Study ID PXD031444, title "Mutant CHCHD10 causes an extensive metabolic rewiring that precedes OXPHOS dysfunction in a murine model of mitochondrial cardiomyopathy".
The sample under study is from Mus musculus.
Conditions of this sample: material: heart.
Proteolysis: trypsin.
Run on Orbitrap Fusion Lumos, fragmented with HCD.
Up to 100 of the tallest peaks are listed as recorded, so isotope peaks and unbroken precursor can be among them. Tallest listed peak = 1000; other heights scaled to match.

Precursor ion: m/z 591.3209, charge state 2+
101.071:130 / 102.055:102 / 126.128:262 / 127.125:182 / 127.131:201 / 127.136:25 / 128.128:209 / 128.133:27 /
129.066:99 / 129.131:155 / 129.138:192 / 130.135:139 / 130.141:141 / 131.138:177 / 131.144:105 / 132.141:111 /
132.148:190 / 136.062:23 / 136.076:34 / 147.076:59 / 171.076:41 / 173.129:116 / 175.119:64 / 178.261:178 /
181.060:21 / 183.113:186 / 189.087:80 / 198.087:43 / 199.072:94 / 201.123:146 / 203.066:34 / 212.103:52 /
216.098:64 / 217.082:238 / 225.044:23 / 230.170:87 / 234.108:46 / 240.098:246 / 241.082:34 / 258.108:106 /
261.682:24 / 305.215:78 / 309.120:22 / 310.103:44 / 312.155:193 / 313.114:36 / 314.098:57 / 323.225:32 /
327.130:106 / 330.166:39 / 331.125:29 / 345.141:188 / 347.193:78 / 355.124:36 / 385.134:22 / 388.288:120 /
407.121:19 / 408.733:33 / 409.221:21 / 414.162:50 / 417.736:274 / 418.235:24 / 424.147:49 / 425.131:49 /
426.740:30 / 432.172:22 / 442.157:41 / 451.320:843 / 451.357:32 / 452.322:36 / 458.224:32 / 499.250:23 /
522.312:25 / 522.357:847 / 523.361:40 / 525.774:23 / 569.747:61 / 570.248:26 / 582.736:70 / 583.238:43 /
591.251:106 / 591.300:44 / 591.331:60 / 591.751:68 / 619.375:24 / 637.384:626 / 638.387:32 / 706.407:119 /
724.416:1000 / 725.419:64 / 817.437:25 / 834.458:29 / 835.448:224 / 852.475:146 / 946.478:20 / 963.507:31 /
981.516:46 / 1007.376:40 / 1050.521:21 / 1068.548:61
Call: ISEQSDAK(tmtpro) - near certain, 99%
Chemical formula: C43[13C]7H85N11[15N]2O19
Precursor mass error: +1.0 ppm
Cleavages seen: 7 of 7
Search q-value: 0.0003
Assignments: immonium Q = 101.07, immonium E = 102.06, reporter ion = 126.13, reporter ion = 127.13, reporter ion = 127.13, reporter ion = 127.14, reporter ion = 128.13, reporter ion = 128.13, reporter ion = 129.13, reporter ion = 129.14, reporter ion = 130.14, reporter ion = 130.14, reporter ion = 131.14, reporter ion = 131.14, reporter ion = 132.14, reporter ion = 132.15, a2 = 173.13, b2-H2O = 183.11, internal-SE-CO = 189.09, internal-QS-H2O = 198.09, internal-SE-H2O = 199.07, b2 = 201.12, internal-SD = 203.07, internal-QS = 216.10, internal-SE = 217.08, internal-EQ-H2O = 240.10, internal-EQ = 258.11, intact tag = 305.22, b3-H2O = 312.16, internal-QSD-H2O = 313.11, internal-SEQ-H2O = 327.13, b3 = 330.17, internal-QSD = 331.13, internal-SEQ = 345.14, y5-H2O++ = 417.74, y5-H2O++ isotope = 418.24, y5++ = 426.74, internal-SEQS = 432.17, y1 = 451.32, y1 isotope = 452.32, b4 = 458.22, y2 = 522.36, y2 isotope = 523.36, y7-H2O++ = 525.77, y3-H2O = 619.38, y3 = 637.38, y3 isotope = 638.39, y4-H2O = 706.41, y4 = 724.42, y4 isotope = 725.42, y5-H2O = 834.46, y5-NH3 = 835.45, y5 = 852.48, y6-H2O = 963.51, y6 = 981.52, y7 = 1068.55